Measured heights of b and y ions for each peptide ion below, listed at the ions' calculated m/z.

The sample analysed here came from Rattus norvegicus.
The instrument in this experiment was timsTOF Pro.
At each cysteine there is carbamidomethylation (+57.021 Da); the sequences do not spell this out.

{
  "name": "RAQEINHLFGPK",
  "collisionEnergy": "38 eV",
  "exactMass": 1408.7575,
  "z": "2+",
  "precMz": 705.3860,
  "data": [[1166.61,31.7,"b10"],[1109.59,28.1,"b9"],[962.52,58.5,"b8"],[925.53,74.4,"y8"],[849.43,39.0,"b7"],[712.37,100.0,"b6"],[698.40,41.5,"y6"],[598.33,56.1,"b5"],[485.25,91.5,"b4"],[448.26,92.7,"y4"],[356.20,42.7,"b3"],[301.19,74.4,"y3"]]
}

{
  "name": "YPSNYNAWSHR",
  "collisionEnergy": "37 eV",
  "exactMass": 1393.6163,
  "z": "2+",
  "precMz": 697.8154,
  "data": [[1134.51,15.6,"y9"],[1047.48,100.0,"y8"],[933.43,53.1,"y7"],[770.37,29.4,"y6"],[656.33,20.6,"y5"],[585.29,27.5,"y4"],[462.20,34.4,"b4"],[348.16,30.0,"b3"]]
}

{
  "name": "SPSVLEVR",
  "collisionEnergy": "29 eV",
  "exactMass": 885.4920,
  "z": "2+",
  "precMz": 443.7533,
  "data": [[702.41,100.0,"y6"],[615.38,29.3,"y5"],[613.32,20.5,"b6"],[516.31,10.3,"y4"],[403.23,16.8,"y3"],[274.19,16.5,"y2"],[272.12,30.4,"b3"]]
}

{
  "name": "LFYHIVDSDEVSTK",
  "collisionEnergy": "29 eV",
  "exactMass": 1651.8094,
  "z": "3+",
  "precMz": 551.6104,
  "data": [[1219.56,17.3,"b10"],[1092.54,6.8,"y10"],[979.46,52.9,"y9"],[975.49,28.3,"b8"],[888.46,19.9,"b7"],[880.39,44.5,"y8"],[770.37,24.6,"y13^2"],[765.36,30.4,"y7"],[696.84,47.1,"y12^2"],[678.33,37.2,"y6"],[674.37,31.4,"b5"],[615.30,100.0,"y11^2"],[563.30,38.2,"y5"],[444.73,48.7,"b7^2"],[434.26,45.6,"y4"],[424.22,21.5,"b3"]]
}

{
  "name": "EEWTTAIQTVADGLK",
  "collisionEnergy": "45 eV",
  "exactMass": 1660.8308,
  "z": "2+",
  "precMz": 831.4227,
  "data": [[1217.67,29.9,"y12"],[1116.63,23.8,"y11"],[1060.49,6.8,"b9"],[1015.58,28.6,"y10"],[944.54,12.9,"y9"],[831.46,100.0,"y8"],[831.39,37.4,"b7"],[718.30,42.2,"b6"],[703.40,38.1,"y7"],[602.35,38.1,"y6"],[546.22,64.6,"b4"],[503.28,51.7,"y5"],[445.17,25.9,"b3"],[259.09,61.9,"b2"]]
}

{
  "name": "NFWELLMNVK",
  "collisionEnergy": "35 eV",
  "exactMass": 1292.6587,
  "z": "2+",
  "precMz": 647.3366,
  "data": [[1032.55,51.2,"y8"],[846.48,75.2,"y7"],[803.41,42.1,"b6"],[717.43,47.9,"y6"],[690.32,37.2,"b5"],[604.35,18.2,"y5"],[577.24,62.0,"b4"],[491.26,100.0,"y4"],[448.20,37.2,"b3"],[262.12,71.9,"b2"]]
}